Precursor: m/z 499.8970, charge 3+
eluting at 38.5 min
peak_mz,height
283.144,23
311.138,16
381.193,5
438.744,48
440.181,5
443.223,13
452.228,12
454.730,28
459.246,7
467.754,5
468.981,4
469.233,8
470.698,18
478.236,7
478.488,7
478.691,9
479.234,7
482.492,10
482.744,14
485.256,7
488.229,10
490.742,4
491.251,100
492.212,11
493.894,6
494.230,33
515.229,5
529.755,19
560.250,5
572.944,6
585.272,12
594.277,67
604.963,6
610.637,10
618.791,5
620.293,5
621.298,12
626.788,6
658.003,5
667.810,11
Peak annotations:
mz,ion
479.23,y8++
529.76,y9++ +T
594.28,y10++ +E
667.81,y11++ +F
311.14,b2 +YF
440.18,b3 +E
585.27,y10-H2O++
283.14,a2
493.89,precursor-H2O+++
Proposed peptides:
* YFETEQM(ox)AHAVR (90%)
Chemical formula: C65H96N18O21S
Monoisotopic mass: 1496.6718 Da
Explained intensity: 28%
Bond coverage: 4 of 11
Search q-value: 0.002
Organism: Mus musculus
Precursor neutral mass: 1496.669 Da
Stretches of unproven order: E5-R12

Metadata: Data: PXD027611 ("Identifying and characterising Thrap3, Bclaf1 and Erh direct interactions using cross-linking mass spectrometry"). The sample was sourced from Mus musculus. Recorded for this sample: strain: mouse embryonic stem cells; material: nuclear extract; treatment: DSSO cross-linking; extract: anti-ARID1A immunoprecipitation, high-pH reversed-phase fractionated. Proteolysis was carried out with trypsin. Fragmentation: CID; instrument: Orbitrap Fusion Lumos.